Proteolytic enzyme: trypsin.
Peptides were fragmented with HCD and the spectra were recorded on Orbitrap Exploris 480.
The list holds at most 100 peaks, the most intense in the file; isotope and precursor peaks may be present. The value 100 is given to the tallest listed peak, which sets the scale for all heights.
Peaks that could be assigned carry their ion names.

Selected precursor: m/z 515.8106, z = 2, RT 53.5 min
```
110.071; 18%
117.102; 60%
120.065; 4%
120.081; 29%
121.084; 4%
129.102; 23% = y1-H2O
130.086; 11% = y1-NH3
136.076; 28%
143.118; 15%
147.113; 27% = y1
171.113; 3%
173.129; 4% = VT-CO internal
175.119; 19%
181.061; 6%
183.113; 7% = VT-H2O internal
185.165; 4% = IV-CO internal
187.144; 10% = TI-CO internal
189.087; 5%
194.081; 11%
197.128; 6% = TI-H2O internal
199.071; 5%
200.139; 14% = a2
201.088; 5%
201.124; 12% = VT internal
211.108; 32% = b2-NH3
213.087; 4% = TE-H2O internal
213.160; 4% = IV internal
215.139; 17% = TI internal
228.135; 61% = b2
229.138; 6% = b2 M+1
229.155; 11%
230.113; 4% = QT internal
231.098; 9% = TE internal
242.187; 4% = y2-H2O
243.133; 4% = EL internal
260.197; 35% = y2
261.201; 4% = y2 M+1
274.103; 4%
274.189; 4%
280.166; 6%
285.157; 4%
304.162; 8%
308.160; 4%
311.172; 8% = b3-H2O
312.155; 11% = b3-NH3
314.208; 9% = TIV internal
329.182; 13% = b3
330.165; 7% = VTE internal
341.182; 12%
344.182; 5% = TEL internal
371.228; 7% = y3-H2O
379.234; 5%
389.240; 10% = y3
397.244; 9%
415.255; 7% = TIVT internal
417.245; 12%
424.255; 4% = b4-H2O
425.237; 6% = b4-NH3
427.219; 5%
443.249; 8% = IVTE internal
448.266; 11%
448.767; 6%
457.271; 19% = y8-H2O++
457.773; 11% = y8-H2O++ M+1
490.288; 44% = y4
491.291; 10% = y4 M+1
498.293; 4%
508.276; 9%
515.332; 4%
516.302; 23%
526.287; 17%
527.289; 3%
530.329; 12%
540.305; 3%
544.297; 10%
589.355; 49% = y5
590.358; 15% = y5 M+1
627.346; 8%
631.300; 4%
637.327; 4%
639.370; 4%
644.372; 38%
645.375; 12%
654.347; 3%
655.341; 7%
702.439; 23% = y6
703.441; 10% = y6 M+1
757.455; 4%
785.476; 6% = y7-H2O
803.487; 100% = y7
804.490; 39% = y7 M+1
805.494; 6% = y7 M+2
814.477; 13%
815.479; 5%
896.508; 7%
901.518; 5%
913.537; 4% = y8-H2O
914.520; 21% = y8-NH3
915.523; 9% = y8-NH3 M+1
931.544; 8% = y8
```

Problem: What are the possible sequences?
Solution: VQTIVTELK (99%)
Apparently also in the isolation window: ESGINLIER, 2+, precursor 515.78. Ions: 175.119 is y1 | 274.103 is b3 | 304.162 is y2 | 417.245 is y3 | 530.329 is y4 | 644.372 is y5 | 757.455 is y6 | 814.477 is y7